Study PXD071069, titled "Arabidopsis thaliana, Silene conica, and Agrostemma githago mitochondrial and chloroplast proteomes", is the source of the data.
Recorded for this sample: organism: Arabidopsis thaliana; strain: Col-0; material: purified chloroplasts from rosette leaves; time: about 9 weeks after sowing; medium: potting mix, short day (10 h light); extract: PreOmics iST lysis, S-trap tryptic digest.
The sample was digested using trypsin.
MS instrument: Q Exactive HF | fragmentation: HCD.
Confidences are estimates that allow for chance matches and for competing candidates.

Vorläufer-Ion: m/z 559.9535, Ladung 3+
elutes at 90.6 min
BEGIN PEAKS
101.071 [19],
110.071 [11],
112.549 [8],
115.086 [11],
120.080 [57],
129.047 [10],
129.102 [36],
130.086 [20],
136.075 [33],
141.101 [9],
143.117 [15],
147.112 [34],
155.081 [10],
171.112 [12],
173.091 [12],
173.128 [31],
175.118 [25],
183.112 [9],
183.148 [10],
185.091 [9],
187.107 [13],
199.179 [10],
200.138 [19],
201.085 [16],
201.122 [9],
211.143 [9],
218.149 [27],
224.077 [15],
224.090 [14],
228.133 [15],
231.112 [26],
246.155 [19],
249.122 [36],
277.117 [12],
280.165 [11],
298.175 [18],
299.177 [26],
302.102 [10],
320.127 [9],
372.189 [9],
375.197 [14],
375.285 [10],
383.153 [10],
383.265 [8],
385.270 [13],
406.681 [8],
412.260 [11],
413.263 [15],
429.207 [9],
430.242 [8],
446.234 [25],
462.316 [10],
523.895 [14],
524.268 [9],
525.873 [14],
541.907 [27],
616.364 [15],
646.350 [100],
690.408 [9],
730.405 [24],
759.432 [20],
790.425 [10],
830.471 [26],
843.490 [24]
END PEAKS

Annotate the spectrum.
175.118 = y1 +R, 246.155 = y2 +A, 375.197 = y3 +E, 446.234 = y4 +A, 280.165 = y5^2 +L, 646.350 = y6 +S, 759.432 = y7 +L, 830.471 = y8 +A, 201.085 = b2 +EA, 429.207 = y4-17, 173.091 = a2, 320.127 = internal-ATM(+15.99), 101.071 = Q immonium

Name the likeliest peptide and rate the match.
#1 EAVQTATM(+15.99)ALSLAEAR (confidence 0.99)

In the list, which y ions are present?
y1, y2, y3, y4, y5, y6, y7 and y8.

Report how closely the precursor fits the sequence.
The m/z calculates to 559.9541, so the error is -1.0 ppm.

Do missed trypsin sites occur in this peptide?
There are none.

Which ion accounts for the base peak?
The ion observed at m/z 646.350 is y6. It represents the last 6 residues (SLAEAR), charge 1+.